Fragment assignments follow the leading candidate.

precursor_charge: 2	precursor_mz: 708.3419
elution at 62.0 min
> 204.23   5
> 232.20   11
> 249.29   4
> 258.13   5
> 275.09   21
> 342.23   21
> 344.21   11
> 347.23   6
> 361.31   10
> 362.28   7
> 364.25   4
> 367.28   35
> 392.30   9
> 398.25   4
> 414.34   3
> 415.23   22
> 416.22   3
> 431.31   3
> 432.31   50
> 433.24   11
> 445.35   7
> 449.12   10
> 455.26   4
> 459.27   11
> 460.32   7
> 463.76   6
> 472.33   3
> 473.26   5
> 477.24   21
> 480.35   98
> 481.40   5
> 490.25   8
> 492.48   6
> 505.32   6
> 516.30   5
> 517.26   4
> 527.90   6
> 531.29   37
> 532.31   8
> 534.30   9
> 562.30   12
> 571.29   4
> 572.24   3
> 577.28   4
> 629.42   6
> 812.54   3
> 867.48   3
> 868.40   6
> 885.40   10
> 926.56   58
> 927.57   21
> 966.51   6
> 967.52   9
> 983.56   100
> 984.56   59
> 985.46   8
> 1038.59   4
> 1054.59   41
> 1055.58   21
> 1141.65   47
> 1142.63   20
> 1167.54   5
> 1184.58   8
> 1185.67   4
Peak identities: {"232.20": "y2 +GR", "361.31": "y3 +E", "432.31": "y4 +A", "531.29": "y5 +V", "926.56": "y9", "463.76": "y9++", "983.56": "y10 +G", "492.48": "y10++", "1054.59": "y11 +A", "527.90": "y11++", "1141.65": "y12 +S", "275.09": "b2 +NC(+57.02)", "433.24": "b4 +SA", "490.25": "b5 +G", "885.40": "b9", "1055.58": "b11 +VA", "1184.58": "b12 +E", "414.34": "y4-H2O", "342.23": "y7-H2O++", "812.54": "y8-NH3", "562.30": "y12-H2O++", "258.13": "b2-NH3", "472.33": "b5-H2O", "473.26": "b5-NH3", "867.48": "b9-H2O", "868.40": "b9-NH3", "967.52": "b10-NH3", "1038.59": "b11-NH3", "1167.54": "b12-NH3", "344.21": "y3-NH3 or b3-H2O", "415.23": "b4-H2O or y4-NH3", "532.31": "y5 isotope", "927.57": "y9 isotope", "1142.63": "y12 isotope", "1185.67": "b12 isotope"}
Peptide candidates:
  NC(+57.02)SAGPQGLVAEGR (90%)
PTMs: carbamidomethylation on C2
Chemical formula: C56H94N20O21S
Theoretical neutral mass: 1414.6623 Da
Matched intensity: 63%
Bonds covered: 8 of 13
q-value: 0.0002
Precursor neutral mass: 1414.669 Da

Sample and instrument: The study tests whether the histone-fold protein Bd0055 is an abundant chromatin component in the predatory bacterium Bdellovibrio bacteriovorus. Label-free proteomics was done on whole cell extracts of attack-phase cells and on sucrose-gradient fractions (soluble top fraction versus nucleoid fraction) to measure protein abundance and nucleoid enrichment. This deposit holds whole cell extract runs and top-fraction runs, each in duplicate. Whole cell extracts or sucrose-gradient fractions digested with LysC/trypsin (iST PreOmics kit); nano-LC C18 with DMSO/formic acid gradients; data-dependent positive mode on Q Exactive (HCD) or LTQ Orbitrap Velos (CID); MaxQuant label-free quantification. Protease for the digest: trypsin. The data were collected using CID fragmentation. Fragment tolerance: 0.5 m/z.